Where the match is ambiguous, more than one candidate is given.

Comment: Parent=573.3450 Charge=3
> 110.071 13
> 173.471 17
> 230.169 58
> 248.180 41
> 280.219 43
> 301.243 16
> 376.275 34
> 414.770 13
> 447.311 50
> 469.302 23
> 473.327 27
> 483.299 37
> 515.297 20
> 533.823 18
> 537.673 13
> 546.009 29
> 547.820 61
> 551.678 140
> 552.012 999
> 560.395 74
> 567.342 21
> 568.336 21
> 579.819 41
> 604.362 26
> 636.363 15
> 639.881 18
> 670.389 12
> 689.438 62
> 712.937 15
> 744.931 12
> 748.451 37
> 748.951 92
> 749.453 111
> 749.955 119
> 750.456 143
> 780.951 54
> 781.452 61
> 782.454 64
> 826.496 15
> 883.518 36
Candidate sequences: {"[TMT6plex]-K[TMT6plex]M[Oxidation]TGHELAK[TMT6plex]": "fairly high"}
Modifications: a TMT 6/10/11-plex tag on the N-terminus, a TMT 6/10/11-plex tag on K1, oxidation on M2 and a TMT 6/10/11-plex tag on K9
Chemical formula: C67[13C]12H135N16[15N]3O20S
Theoretical neutral mass: 1717.0165 Da
Mass error: -1.9 ppm
Share of listed intensity explained: 53%
Cleavages seen: 6 of 8
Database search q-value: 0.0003
Source protein: fumarate reductase (NADH) (CTHT_0054940, G0SBV6)
Residues: 338-346
Protein's organism: Chaetomium thermophilum
Order not fixed by the main ion series: K1-T3
Explained peaks:
mz,ion
110.071,immonium H
230.169,cleaved tag
376.275,y1
447.311,y2
515.297,b5 2+
552.012,precursor-CH4SO 3+
560.395,y3
567.342,precursor-H2O 3+
579.819,b6 2+
636.363,b7 2+
689.438,y4
826.496,y5
883.518,y6

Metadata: The material is from Thermochaetoides thermophila. Conditions of this sample: strain: CGMCC 3.17990; material: mycelium; medium: CCM medium; time: 3 days growth; temperature: 30, 50 and 55 °C mixed in one TMT set; fraction: 12. Proteolysis: trypsin. The mass spectrometer used was Q Exactive Plus, with HCD as the fragmentation method.